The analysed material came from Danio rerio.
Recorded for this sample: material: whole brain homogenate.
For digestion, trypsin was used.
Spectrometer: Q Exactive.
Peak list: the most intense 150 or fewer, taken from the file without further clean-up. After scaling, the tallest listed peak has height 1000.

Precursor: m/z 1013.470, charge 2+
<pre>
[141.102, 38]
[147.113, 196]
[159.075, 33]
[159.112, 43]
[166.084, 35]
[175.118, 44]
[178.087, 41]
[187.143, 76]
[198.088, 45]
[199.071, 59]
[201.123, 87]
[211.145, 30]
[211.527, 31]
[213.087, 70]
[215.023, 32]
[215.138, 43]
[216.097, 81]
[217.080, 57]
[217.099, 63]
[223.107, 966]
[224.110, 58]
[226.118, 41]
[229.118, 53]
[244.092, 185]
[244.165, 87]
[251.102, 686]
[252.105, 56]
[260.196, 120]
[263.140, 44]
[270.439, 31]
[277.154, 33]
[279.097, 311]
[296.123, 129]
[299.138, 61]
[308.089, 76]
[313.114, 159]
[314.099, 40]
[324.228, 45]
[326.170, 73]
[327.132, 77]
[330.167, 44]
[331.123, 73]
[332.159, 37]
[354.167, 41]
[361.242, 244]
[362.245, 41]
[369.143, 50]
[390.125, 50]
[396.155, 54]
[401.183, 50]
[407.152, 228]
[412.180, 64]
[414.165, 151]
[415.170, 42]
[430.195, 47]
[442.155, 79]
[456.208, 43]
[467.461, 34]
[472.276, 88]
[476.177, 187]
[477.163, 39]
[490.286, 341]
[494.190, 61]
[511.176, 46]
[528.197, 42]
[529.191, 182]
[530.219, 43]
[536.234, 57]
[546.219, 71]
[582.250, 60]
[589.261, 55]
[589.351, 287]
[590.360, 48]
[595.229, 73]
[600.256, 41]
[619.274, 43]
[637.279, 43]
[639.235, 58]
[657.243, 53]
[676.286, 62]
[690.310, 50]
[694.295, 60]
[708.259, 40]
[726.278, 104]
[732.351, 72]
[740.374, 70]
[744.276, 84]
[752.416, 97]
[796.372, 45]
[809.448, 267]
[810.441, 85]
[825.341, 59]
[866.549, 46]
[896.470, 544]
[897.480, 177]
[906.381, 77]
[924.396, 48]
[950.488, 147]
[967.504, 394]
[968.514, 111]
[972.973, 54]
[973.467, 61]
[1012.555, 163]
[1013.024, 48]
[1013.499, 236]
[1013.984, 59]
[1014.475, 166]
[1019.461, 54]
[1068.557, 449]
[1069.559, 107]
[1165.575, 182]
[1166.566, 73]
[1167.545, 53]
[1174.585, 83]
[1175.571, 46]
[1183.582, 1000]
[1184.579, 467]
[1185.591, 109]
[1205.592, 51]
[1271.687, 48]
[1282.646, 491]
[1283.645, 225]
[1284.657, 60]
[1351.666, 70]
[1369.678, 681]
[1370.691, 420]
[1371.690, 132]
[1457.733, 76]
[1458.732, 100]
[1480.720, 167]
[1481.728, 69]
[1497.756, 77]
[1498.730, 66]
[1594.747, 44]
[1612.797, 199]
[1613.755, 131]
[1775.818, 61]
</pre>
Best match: SYYDQSVDTASGYVETIK, secure
PTMs: none; Formula: C89H132N20O34; Theoretical neutral mass: 2024.9215 Da; Protein: Apolipoprotein C-II (apoc2, E9QEQ1); Species: Danio rerio; Neutral mass: 2024.925 Da; Residues the ladder does not order: S1-Y2
Annotated peaks:
147.113 → y1
260.196 → y2
361.242 → y3
490.286 → y4
589.351 → y5
752.416 → y6
809.448 → y7
896.470 → y8
967.504 → y9
1068.557 → y10
1183.582 → y11
1282.646 → y12
1369.678 → y13
1497.756 → y14
1775.818 → y16
251.102 → b2
414.165 → b3
529.191 → b4
657.243 → b5
744.276 → b6
472.276 → y4-H2O
950.488 → y9-NH3
1165.575 → y11-H2O
1351.666 → y13-H2O
1480.720 → y14-NH3
740.374 → y14-H2O^2
1594.747 → y15-H2O
396.155 → b3-H2O
511.176 → b4-H2O
639.235 → b5-H2O
726.278 → b6-H2O
825.341 → b7-H2O
223.107 → a2
159.075 → internal AS
187.143 → internal TI-CO
198.088 → internal QS-H2O
199.071 → internal DT-H2O
201.123 → internal VE-CO
215.138 → internal TI
216.097 → internal QS
217.080 → internal DT
229.118 → internal VE
244.092 → internal DQ
263.140 → internal YV
279.097 → internal YD
299.138 → internal YY-CO
313.114 → internal DQS-H2O
327.132 → internal YY
330.167 → internal VET
331.123 → internal DQS
407.152 → internal YDQ
224.110 → a2 iso1
252.105 → b2 iso1
362.245 → y3 iso1
415.170 → b3 iso1
897.480 → y8 iso1
968.514 → y9 iso1
1069.559 → y10 iso1
1184.579 → y11 iso1
1185.591 → y11 iso2
1283.645 → y12 iso1
1284.657 → y12 iso2
1370.691 → y13 iso1
1371.690 → y13 iso2
1481.728 → y14-NH3 iso1